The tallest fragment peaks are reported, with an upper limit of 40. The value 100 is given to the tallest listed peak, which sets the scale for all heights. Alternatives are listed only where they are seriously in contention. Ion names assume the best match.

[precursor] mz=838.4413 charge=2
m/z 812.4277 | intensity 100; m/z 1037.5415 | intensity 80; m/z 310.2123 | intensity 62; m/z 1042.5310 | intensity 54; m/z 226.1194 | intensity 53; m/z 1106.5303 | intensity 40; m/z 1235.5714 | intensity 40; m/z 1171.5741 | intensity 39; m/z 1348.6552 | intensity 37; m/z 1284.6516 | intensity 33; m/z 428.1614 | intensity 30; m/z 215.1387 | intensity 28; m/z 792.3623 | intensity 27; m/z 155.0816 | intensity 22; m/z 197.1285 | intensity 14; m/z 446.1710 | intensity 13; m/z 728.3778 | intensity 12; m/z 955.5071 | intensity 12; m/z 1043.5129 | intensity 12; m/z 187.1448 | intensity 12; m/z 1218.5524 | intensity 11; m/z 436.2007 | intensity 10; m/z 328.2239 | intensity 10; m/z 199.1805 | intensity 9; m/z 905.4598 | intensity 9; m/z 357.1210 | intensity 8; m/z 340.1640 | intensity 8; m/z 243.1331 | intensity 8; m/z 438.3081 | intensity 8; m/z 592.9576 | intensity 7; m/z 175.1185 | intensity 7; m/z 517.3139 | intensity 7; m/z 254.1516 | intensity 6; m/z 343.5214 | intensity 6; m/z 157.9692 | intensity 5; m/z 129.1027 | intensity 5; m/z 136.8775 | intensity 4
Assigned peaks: 175.12 = y1 +R, 436.20 = y3 +NM(+15.99), 792.36 = y6 +NEL, 905.46 = y7 +L, 1106.53 = y9 +SN, 1235.57 = y10 +E, 1348.66 = y11 +L, 215.14 = b2 +LT, 328.22 = b3 +I, 1042.53 = y9-CH4SO, 1171.57 = y10-CH4SO, 1218.55 = y10-NH3, 1284.65 = y11-CH4SO, 197.13 = b2-H2O, 310.21 = b3-H2O, 187.14 = a2
Rank 1: LTILESNLNELNM(+15.99)R (confidence 0.99)
PTMs: oxidation on M13
Molecular formula: C70H122N20O25S
Calculated monoisotopic mass: 1674.8611 Da
Matched intensity: 51%
Source protein: Structural maintenance of chromosomes protein 5 (LOC113499235, A0A7E5W5D6)
Species: Trichoplusia ni
Neutral mass: 1674.868 Da

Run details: The study covers Spodoptera frugiperda and Trichoplusia ni. Sample conditions: strain: High Five; material: cells; extract: tryptic peptides, high pH reversed-phase prefractionated; method: MaxQuant Andromeda peak list, HCD FTMS. The protease used was trypsin. Fragment m/z values are singly charged equivalents where a charge could be assigned, and as recorded otherwise.